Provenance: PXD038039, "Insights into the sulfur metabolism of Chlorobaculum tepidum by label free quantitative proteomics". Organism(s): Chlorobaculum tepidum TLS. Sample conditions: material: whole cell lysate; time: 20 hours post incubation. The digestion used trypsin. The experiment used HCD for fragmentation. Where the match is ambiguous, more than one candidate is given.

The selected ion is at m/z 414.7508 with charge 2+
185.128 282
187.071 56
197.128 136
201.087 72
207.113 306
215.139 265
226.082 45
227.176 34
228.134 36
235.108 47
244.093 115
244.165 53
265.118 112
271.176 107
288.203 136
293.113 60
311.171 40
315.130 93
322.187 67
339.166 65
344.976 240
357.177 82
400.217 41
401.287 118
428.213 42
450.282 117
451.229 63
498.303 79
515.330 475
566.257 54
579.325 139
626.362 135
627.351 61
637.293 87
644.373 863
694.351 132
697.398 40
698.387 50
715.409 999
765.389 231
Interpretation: LAENLLR (0.99)
Elemental formula: C36H65N11O11
Monoisotopic mass: 827.4865 Da
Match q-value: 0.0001
From protein: Penicillin-binding protein 2 (mrdA, Q8KEW6)
Organism: Chlorobaculum tepidum
Measured neutral mass: 827.487 Da
Residues whose order the peaks leave open: L6-R7
Assigned peaks: 288.203 y2 +LR, 401.287 y3 +L, 515.330 y4 +N, 644.373 y5 +E, 715.409 y6 +A, 185.128 b2 +LA, 428.213 b4 +EN, 271.176 y2-NH3, 498.303 y4-NH3, 626.362 y5-H2O, 627.351 y5-NH3, 697.398 y6-H2O, 698.387 y6-NH3, 400.217 a4, 201.087 AE internal, 226.082 EN-H2O internal, 227.176 LL internal, 228.134 NL internal, 244.093 EN internal, 315.130 AEN internal, 339.166 ENL-H2O internal, 357.177 ENL internal
Looks chimeric with: AYEIADEFRK (3+, m/z 414.54): 235.108 b2, 450.282 y3, 579.325 y4, 694.351 y5, 765.389 y6